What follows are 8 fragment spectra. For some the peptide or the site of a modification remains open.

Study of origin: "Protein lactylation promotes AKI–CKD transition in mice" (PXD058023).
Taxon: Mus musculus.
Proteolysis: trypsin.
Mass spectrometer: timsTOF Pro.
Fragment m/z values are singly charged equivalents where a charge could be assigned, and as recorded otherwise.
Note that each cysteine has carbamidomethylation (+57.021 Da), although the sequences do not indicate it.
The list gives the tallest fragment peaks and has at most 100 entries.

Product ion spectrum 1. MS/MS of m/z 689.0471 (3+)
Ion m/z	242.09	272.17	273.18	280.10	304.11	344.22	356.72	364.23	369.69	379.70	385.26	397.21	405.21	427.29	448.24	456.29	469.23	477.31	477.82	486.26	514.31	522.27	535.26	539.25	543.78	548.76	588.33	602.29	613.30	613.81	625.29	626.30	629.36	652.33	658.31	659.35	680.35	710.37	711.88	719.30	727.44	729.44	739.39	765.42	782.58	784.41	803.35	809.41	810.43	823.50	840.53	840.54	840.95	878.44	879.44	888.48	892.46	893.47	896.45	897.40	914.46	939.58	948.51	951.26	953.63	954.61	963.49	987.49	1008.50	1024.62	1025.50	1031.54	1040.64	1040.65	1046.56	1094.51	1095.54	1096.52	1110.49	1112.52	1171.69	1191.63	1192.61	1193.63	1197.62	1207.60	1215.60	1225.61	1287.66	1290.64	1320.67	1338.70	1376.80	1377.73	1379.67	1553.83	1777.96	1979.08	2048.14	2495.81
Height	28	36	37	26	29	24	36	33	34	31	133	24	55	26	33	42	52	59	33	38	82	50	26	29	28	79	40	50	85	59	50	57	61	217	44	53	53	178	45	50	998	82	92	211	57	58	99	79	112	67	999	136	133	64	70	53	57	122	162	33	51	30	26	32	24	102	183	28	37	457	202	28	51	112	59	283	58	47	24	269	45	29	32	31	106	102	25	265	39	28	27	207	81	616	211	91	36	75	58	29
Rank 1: KYDAFLASESLIK[hydroxyisobutyryl]QIPR (0.90)
Identified fragments: 840.53 y6+, 727.44 y5+, 1094.51 b10-H2O+, 1112.52 b10+, 1225.61 b11+, 1338.70 b12+, 1025.50 b9+, 896.45 b8+, 840.95 b14++, 385.26 y3+, 1040.65 y8+, 1197.62 a11+, 1207.60 b11-H2O+, 613.30 b11++, 809.41 b7+, 879.44 b8-NH3+, 823.50 y6-NH3+, 878.44 b8-H2O+, 477.31 y7++, 405.21 b7++, 888.48 b15-H2O++, 625.29 b5+, 272.17 y2+, 369.69 b6++, 364.23 y5++, 304.11 int. SES, 1320.67 b12-H2O+, 953.63 y7+

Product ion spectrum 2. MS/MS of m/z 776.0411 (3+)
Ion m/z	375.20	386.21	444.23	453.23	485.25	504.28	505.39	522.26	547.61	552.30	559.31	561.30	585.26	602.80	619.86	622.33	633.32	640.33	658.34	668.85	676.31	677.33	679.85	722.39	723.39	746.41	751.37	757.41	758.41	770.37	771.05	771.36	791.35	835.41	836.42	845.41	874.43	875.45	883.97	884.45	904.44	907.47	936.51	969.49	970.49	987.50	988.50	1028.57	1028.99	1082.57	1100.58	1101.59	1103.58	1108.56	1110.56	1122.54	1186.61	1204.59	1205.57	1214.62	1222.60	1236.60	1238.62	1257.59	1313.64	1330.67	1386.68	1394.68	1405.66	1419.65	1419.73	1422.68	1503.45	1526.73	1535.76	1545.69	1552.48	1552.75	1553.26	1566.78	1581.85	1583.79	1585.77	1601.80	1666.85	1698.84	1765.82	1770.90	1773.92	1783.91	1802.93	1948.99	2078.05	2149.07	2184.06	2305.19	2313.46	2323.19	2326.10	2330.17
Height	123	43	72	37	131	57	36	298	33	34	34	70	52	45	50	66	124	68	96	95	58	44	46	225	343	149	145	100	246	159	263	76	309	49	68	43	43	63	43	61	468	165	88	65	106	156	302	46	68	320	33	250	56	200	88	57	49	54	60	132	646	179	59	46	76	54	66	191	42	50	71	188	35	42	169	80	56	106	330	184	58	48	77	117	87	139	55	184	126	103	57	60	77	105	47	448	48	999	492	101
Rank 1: KGFTTCIVTNNWLDDGDK[hydroxyisobutyryl]R (0.40)
Identified fragments: 2326.10 prec+, 904.44 y7+, 791.35 y6+, 1394.68 a12+, 1422.68 b12+, 1236.60 b11+, 1535.76 b13+, 907.47 b8+, 770.37 prec-NH3+++, 561.30 y4+, 504.28 y3+, 1765.82 b15+, 1419.65 y11+, 1405.66 b12-NH3+

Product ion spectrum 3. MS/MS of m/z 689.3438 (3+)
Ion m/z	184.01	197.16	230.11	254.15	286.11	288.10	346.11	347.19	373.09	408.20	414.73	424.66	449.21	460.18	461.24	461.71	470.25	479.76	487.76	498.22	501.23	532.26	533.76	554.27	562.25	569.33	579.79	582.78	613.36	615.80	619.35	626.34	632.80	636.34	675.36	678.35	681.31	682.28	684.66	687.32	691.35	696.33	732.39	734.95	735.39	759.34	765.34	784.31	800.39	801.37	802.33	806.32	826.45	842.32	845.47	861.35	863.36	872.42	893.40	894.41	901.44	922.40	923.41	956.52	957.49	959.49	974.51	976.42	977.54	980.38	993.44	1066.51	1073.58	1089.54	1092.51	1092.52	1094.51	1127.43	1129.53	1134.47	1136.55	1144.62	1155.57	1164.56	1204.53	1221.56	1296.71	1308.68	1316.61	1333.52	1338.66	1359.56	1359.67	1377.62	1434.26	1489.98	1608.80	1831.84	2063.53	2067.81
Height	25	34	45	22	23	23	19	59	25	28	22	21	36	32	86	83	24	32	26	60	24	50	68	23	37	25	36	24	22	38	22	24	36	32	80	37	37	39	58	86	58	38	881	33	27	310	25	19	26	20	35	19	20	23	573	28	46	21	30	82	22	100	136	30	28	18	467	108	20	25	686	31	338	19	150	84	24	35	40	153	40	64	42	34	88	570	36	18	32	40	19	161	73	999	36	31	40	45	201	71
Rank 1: KIENCNYAVELGK[hydroxyisobutyryl]NEAK (0.90)
Identified fragments: 732.39 y6+, 993.44 b8+, 845.47 y7+, 1221.56 b10+, 974.51 y8+, 1073.58 y9+, 759.34 b6+, 1092.51 b9+, 976.42 b8-NH3+, 922.40 b7+, 1204.53 b10-NH3+, 687.32 b12-H2O++, 461.24 y4+, 461.71 b7++, 894.41 a7+, 675.36 y5+, 1144.62 y10+, 347.19 y3+, 1831.84 b15-NH3+, 696.33 b12++, 957.49 y8-NH3+, 487.76 y8++

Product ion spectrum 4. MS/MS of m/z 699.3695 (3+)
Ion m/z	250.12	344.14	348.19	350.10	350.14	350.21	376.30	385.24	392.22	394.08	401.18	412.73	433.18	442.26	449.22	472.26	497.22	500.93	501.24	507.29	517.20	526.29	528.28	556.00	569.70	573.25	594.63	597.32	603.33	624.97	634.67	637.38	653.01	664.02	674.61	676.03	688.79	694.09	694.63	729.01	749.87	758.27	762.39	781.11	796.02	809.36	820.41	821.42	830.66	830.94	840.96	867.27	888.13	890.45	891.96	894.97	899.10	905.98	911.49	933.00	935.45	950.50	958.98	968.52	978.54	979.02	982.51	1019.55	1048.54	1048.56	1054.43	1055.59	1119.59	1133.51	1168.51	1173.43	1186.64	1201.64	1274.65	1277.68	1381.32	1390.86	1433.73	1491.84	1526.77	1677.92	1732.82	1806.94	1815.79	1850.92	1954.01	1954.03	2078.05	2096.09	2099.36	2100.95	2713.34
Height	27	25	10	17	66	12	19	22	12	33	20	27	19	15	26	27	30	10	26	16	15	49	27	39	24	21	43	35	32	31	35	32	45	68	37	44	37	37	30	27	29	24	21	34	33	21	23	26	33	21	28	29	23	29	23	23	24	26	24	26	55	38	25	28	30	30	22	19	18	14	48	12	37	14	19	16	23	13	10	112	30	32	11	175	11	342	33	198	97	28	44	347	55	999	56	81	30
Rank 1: AAFEWKNLGGISHAPNAVK[hydroxyisobutyryl] (0.30) / APSYIEIFGRTMQLNLSR (0.15) / AAFEWK[hydroxyisobutyryl]NLGGISHAPNAVK (0.05)
Identified fragments, taking the likeliest candidate: 2096.09 prec+, 1954.03 y17+, 1677.92 y15+, 1806.94 y16+, 1491.84 y14+, 1119.59 y11-NH3+, 597.32 y5-NH3+, 968.52 y17-H2O++, 894.97 y16-H2O++, 385.24 y3-H2O+, 830.94 y15-NH3++, 401.18 b4-H2O+, 1048.56 prec++, 1274.65 b12+

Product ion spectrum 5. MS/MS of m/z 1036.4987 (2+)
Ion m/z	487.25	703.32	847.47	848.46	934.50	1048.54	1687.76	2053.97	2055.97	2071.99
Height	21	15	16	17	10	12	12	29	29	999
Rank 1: TGNITSEGTYNSPFK[hydroxyisobutyryl]DVR (0.35)
Identified fragments: 2071.99 prec+, 487.25 b5+, 847.47 y6+, 703.32 b7+, 1048.54 y8+, 934.50 y7+

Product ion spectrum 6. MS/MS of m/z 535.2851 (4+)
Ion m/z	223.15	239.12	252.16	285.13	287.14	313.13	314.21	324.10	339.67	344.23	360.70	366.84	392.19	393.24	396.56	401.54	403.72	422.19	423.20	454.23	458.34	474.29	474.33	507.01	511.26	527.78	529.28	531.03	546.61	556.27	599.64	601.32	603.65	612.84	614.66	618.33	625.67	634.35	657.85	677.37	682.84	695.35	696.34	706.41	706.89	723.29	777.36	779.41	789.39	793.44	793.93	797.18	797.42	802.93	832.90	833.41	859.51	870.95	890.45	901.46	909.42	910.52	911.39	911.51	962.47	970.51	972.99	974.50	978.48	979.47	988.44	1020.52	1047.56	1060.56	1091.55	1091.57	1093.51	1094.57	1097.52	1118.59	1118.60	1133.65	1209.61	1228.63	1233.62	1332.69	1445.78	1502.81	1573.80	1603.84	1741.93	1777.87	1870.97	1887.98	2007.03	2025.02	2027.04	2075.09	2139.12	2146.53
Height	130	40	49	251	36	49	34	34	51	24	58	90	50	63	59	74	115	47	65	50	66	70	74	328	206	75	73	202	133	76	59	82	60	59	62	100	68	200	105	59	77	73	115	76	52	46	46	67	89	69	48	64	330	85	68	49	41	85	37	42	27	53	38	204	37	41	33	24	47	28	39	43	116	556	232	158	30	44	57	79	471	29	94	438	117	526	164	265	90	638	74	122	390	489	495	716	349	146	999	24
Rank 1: IHFHTGLVDAHLYCLK[hydroxyisobutyryl]K (0.80)
Identified fragments: 2025.02 y16+, 1603.84 y13+, 1332.69 y10+, 2007.03 y16-H2O+, 1887.98 y15+, 1118.60 y8+, 1228.63 b11+, 1870.97 y15-NH3+, 797.42 y5+, 507.01 y16++++, 1502.81 y12+, 531.03 prec-NH3++++, 634.35 y4+, 1445.78 y11+, 1091.57 b10+, 223.15 a2+, 1777.87 b15+, 1233.62 y9+, 1047.56 y7+, 403.72 b7++, 657.85 y10-H2O++, 870.95 y14++, 474.33 y3+, 793.44 y13-H2O++, 832.90 b14++, 423.20 int. VDAH, 910.52 y6+, 793.93 y13-NH3++, 1020.52 b9+, 324.10 int. YC

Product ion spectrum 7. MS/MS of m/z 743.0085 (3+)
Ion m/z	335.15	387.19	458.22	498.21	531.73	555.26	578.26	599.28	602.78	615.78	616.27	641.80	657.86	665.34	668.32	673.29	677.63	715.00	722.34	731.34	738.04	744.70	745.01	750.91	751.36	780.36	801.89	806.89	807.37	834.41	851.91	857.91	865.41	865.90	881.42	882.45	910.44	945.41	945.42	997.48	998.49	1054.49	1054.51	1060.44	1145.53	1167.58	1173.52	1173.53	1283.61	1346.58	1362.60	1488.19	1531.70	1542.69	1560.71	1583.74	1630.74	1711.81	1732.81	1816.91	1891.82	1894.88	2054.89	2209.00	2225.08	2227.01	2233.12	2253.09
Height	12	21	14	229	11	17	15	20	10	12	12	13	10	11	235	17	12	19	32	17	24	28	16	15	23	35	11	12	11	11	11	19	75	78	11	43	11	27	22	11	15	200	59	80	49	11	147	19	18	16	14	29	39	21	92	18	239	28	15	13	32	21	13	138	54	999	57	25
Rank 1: VVHAFDM[Oxidation]EDLGDK[hydroxyisobutyryl]AVYCR (0.90)
Identified fragments: 2227.01 prec+, 1630.74 b14+, 668.32 y5+, 498.21 y3+, 1054.49 y8+, 1173.52 b10+, 1060.44 b9+, 865.41 b15++, 1145.53 a10+, 882.45 y6+, 780.36 b13++, 1891.82 y15+, 1711.81 b15-H2O+, 945.41 b8+, 387.19 int. GDK[hydroxyisobutyryl], 1542.69 b13-NH3+, 673.29 b12++, 578.26 b10-H2O++, 458.22 int. GDK[hydroxyisobutyryl]A, 615.78 b11++, 335.15 y2+, 1167.58 y9+, 997.48 y7+

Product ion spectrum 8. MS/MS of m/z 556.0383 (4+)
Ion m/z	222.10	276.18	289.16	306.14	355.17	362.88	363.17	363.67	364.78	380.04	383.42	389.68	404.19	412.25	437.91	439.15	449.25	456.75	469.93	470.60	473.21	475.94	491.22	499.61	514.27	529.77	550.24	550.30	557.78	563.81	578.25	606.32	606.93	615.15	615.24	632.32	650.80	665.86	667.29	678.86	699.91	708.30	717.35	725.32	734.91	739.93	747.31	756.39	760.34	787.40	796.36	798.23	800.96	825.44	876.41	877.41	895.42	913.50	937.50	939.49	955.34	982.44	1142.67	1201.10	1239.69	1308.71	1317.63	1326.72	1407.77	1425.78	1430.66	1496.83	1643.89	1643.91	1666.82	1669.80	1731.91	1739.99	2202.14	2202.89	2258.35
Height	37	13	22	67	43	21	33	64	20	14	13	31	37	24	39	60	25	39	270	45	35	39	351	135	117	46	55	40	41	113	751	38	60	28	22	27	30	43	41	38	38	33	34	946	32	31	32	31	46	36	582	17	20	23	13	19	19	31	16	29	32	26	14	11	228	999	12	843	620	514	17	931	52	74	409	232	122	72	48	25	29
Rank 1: RFVGHTK[hydroxyisobutyryl]DVLSVAFSSDNR (0.90)
Identified fragments: 1308.71 b11-H2O+, 725.32 y6+, 1496.83 b13+, 1326.72 b11+, 578.25 y5+, 1407.77 b12-H2O+, 796.36 y7+, 1425.78 b12+, 491.22 y4+, 1239.69 b10+, 499.61 b13+++, 514.27 b8++, 563.81 b9++, 306.14 int. AFS, 1643.89 b14+, 475.94 b12+++, 456.75 b7++, 404.19 y3+, 473.21 y4-H2O+, 363.17 y6++, 708.30 y6-NH3+, 389.68 y7-H2O++, 982.44 y9+, 289.16 y2+, 877.41 y8-H2O+, 895.42 y8+, 276.18 a2+